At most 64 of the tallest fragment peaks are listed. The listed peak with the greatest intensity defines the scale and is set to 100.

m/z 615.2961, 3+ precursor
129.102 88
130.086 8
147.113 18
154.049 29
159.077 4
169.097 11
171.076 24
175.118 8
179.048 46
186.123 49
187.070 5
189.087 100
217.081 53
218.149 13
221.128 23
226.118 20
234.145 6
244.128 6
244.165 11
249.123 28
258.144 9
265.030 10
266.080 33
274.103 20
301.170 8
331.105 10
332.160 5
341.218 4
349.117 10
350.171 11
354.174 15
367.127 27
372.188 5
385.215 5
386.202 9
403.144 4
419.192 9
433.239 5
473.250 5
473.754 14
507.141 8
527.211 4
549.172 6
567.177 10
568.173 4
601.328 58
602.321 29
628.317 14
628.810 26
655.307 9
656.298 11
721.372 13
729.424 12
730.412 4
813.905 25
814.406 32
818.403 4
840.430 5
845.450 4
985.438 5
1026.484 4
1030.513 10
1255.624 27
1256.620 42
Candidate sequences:
- SEGEGKPQGEDKPASQAK picked at isotope +1: uncertain, 55%
- SEGEGKPQ(+0.98)GEDKPASQAK: outside chance, 30%
Assigned peaks for the first candidate:
- y1+, 147.113
- y2+, 218.149
- y4+, 433.239
- y6+, 601.328
- y6++, 301.170
- y7+, 729.424
- y10+, 1030.513
- y12+, 1255.624
- y12++, 628.317
- y16++, 813.905
- b2+, 217.081
- b3+, 274.103
- b4+, 403.144
- y1-H2O+, 129.102
- y1-NH3+, 130.086
- y5-NH3++, 244.128
- a2+, 189.087
- internal GEGK, 372.188
- internal PQGED, 527.211
- internal PQGEDK, 655.307
- y16++ 13C, 814.406
- y12+ 13C, 1256.620

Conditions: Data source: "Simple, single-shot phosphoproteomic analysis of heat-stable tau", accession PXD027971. Species listed for the study: Macaca mulatta and Rattus norvegicus. Experimental condition: material: dorsolateral prefrontal cortex; time: 15.5 years of age; age group: young; extract: heat-stable fraction, total lysate (unenriched). Protease used: trypsin. What were the spectra measured on? Q Exactive.